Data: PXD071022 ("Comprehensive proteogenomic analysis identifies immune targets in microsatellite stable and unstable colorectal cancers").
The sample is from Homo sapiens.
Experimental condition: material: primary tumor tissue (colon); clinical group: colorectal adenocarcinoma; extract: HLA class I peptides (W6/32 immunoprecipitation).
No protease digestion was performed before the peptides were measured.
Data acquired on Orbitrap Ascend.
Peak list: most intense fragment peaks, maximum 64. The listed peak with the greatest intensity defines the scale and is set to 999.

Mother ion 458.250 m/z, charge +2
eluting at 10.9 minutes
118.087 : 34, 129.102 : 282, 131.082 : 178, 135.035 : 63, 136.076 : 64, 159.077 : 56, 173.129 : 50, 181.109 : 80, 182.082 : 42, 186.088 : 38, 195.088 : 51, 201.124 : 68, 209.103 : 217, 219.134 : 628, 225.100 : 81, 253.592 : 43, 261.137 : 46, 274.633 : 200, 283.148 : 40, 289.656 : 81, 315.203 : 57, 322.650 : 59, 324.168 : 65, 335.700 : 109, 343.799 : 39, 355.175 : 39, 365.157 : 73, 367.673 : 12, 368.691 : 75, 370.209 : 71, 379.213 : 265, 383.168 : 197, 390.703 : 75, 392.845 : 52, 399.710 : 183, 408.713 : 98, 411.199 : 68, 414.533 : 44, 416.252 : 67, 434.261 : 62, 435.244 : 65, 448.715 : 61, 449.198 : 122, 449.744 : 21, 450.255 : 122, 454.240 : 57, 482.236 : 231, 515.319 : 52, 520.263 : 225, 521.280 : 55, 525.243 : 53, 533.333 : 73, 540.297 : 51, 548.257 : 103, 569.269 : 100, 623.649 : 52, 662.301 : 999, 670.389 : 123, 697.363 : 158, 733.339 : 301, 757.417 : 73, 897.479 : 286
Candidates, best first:
* SASHVSKTV - secure
PTMs: none; Formula: C38H66N12O14; Explained intensity: 42%; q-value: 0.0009; Order taken from the database: S1-A2
Fragment ions: 219.134 = y2, 379.213 = y7(2+), 482.236 = b5, 383.168 = b4, 399.710 = b8(2+), 131.082 = a2, 697.363 = b7, 670.389 = y6, 335.700 = y6(2+), 569.269 = b6, 390.703 = b8-H2O(2+), 757.417 = y7, 365.157 = b4-H2O, 533.333 = y5, 370.209 = y7-H2O(2+), 201.124 = y2-H2O, 416.252 = y4-H2O, 324.168 = int(SHV), 434.261 = y4, 454.240 = a5, 315.203 = int(VSK), 159.077 = b2, 515.319 = y5-H2O, 355.175 = a4, 118.087 = y1
Probably mixed in: HATTHNAY, charge 2, m/z 457.71; its peaks: 182.082 = y1, 209.103 = b2, 411.199 = b4, 548.257 = b5, 662.301 = b6, 733.339 = b7